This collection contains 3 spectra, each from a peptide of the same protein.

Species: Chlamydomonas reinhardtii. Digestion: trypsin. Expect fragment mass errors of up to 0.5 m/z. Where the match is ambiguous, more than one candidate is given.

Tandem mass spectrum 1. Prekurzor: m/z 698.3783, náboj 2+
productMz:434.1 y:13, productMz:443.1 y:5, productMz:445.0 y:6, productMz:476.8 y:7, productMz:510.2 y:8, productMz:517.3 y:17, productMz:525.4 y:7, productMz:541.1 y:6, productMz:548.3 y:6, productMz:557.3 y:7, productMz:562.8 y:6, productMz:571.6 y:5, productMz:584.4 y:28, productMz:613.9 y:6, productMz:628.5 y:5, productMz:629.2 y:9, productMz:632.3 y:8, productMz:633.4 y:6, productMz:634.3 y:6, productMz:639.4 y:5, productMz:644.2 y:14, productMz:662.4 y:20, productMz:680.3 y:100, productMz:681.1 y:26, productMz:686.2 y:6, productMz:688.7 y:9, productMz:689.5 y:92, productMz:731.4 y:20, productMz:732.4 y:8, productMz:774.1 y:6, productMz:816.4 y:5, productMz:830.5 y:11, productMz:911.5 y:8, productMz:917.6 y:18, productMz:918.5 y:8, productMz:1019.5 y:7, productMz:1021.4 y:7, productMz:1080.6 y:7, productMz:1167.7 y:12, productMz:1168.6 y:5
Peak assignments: 517.3 (y4); 548.3 (b5-H2O); 584.4 (y10++); 632.3 (y5); 689.5 (parent-H2O++); 731.4 (y6); 732.4 (y6 iso1); 830.5 (y7); 917.6 (y8); 918.5 (y8 iso1); 1080.6 (y9); 1167.7 (y10); 1168.6 (y10 iso1)
Call: EVSYSVVDTLRK
Est. probability: 99%

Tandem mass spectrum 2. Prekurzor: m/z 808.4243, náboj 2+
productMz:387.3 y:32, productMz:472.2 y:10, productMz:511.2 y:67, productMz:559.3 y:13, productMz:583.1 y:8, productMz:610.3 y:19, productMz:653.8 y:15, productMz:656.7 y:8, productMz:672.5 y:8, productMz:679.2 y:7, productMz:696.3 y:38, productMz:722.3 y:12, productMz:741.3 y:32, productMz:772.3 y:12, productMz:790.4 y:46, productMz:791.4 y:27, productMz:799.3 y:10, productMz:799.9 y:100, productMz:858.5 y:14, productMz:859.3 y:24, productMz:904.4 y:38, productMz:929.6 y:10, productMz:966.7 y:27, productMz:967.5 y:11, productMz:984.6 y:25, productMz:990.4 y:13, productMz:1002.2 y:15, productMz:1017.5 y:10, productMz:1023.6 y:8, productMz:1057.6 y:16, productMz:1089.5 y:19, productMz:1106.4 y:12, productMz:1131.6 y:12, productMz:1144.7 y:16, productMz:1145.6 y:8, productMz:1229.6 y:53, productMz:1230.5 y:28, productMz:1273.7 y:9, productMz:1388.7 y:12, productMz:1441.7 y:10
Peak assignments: 387.3 (y3); 472.2 (b4); 559.3 (y5 or b5); 672.5 (y6); 741.3 (b7-NH3); 799.3 (parent-H2O++); 858.5 (y8); 929.6 (y9); 1057.6 (y10 or b10); 1144.7 (y11); 1145.6 (y11 iso1); 1229.6 (b12); 1230.5 (b12 iso1); 1273.7 (y12); 1388.7 (y13); 1441.7 (b14)
Call: ARDESQASVIGDIVR
Est. probability: 99%

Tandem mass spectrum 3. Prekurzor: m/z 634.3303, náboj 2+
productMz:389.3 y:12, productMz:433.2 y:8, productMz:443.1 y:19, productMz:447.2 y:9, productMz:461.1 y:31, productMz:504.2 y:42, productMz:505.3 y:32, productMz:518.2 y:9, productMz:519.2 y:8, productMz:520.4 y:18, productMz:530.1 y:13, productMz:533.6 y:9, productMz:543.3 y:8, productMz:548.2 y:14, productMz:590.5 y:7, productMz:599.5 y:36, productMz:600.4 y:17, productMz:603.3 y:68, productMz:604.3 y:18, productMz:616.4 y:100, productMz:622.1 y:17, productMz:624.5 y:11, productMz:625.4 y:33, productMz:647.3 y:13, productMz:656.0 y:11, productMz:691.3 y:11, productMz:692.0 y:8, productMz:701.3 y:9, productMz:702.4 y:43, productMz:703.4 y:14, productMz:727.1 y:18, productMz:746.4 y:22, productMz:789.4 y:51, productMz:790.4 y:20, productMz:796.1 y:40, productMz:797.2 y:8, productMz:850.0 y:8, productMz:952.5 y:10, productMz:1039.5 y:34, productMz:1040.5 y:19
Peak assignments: 389.3 (y3); 461.1 (b4-H2O); 504.2 (y4); 520.4 (y9++); 548.2 (b5-H2O); 603.3 (y5); 604.3 (y5 iso1); 625.4 (parent-H2O++); 647.3 (b6-H2O); 702.4 (y6); 703.4 (y6 iso1); 746.4 (b7-H2O); 789.4 (y7); 790.4 (y7 iso1); 952.5 (y8); 1039.5 (y9); 1040.5 (y9 iso1)
Call: EVSYSVVDTLR
Est. probability: 99%

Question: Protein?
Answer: Mitochondrial ribosomal protein S17 (CHLRE_07g337800v5, A0A2K3DKB4).

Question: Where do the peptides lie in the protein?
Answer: ARDESQASVIGDIVR (44-58), EVSYSVVDTLR (68-78), EVSYSVVDTLRK (68-79).

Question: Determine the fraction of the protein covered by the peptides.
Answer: 27 of its 220 residues (12%).